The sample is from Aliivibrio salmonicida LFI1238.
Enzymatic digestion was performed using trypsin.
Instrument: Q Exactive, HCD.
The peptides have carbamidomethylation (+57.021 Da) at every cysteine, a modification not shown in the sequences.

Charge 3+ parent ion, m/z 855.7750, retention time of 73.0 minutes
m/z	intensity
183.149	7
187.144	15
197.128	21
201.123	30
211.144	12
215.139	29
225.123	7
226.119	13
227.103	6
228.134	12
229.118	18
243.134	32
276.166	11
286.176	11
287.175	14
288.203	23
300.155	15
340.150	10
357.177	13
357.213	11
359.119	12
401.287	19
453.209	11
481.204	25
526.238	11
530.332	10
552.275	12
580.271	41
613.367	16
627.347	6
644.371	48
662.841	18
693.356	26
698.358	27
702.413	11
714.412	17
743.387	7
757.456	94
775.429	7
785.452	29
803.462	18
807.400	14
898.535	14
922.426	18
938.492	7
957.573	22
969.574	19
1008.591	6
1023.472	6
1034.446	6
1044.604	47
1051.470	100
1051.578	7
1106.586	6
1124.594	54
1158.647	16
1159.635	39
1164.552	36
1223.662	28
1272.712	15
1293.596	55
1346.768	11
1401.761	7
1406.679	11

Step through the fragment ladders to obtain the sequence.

At charge 3+, a precursor m/z of 855.7750 gives a neutral mass of 2564.303 Da.

Stepping through the y ions from the C-terminus, beginning from water plus a proton (19.018):
y2 288.203: +269.185 = a gap that could be L/I + R
y3 401.287: +113.084 = L/I
y4 530.332: +129.045 = E
y5 644.371: +114.039 = N
y6 757.456: +113.085 = L/I
y8 957.573: +200.117 = a gap that could be L/I + S, or T + V
y9 1044.604: +87.031 = S
y10 1159.635: +115.031 = possibly D
y11 1272.712: +113.077 = L/I
y12 1401.761: +129.049 = E
Taking the last y ion from MH+ leaves 1163.55 = an unread stretch

b ions in order from the N-terminus, measured from a proton (1.007):
b2 229.118: +228.111 = a gap that could be D + L/I, or E + V, or M + P
b4 481.204: +252.086 = a gap that could be D + H
b5 580.271: +99.067 = V
b6 693.356: +113.085 = L/I
b7 807.400: +114.044 = N
b8 922.426: +115.026 = D
b9 1051.470: +129.044 = E
b10 1164.552: +113.082 = L/I
b11 1293.596: +129.044 = E
b12 1406.679: +113.083 = L/I

Combined: [gap 228.111][gap 252.086]VLNDELEL[gap 115.031]S[gap 200.117]LNEL[gap 269.185]. These steps give only the mass of each gap. L stands for leucine or isoleucine, which have the same mass.

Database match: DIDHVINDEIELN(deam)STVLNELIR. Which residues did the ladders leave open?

228.111 Da is DI, whose residues add up to 228.111.
252.086 Da is DH, whose residues add up to 252.086.
115.031 Da is N(deam), whose residues add up to 115.027.
200.117 Da is TV, whose residues add up to 200.116.
269.185 Da is IR, whose residues add up to 269.185.
Peptide mass: 2564.297 Da (calculated).

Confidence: near certain
Ions assigned:
201.12	a2
215.14	int(EI-CO)
225.12	int(EI-H2O)
228.13	int(IN)
229.12	b2
243.13	int(EI)
288.20	y2
357.18	int(LNE)
359.12	int(NDE)
401.29	y3
453.21	a4
481.20	b4
526.24	b9++
530.33	y4
552.28	a5
580.27	b5
627.35	y5-NH3
644.37	y5
693.36	b6
757.46	y6
807.40	b7
922.43	b8
957.57	y8
1023.47	a9
1034.45	b9-NH3
1044.60	y9
1051.47	b9
1159.64	y10
1164.55	b10
1272.71	y11
1293.60	b11
1401.76	y12
1406.68	b12